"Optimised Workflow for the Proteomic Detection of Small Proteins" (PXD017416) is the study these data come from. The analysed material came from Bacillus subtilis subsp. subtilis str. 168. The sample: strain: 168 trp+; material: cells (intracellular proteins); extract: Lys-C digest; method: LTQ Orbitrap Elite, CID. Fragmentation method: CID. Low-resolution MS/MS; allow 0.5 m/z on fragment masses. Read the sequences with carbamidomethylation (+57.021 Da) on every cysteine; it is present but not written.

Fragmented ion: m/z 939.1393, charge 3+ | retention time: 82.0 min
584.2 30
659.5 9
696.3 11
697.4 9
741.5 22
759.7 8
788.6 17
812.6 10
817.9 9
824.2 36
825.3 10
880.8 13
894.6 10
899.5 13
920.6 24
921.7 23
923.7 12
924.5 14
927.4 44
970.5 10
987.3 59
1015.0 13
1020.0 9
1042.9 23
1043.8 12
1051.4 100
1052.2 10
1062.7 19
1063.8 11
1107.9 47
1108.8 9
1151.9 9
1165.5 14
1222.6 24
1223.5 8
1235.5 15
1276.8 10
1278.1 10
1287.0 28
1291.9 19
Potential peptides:
1. QNENDIQVN[+0.9840]IAGEIDVYSAPVLREK | 0.60
2. QNENDIQ[+0.9840]VNIAGEIDVYSAPVLREK | 0.20
Protein's organism: Bacillus subtilis | Precursor neutral mass: 2814.396 Da
Peak annotations (top candidate): 584.2 b5-NH3; 696.3 b6-H2O; 741.5 y6; 788.6 y14 2+; 812.6 y7; 824.2 y15 2+; 880.8 y16 2+; 899.5 y8; 924.5 b8-NH3; 987.3 y18 2+; 1051.4 y19 2+; 1062.7 y9; 1063.8 y9 M+1; 1107.9 y20 2+; 1165.5 y21 2+; 1222.6 b11-H2O or y22 2+; 1276.8 y11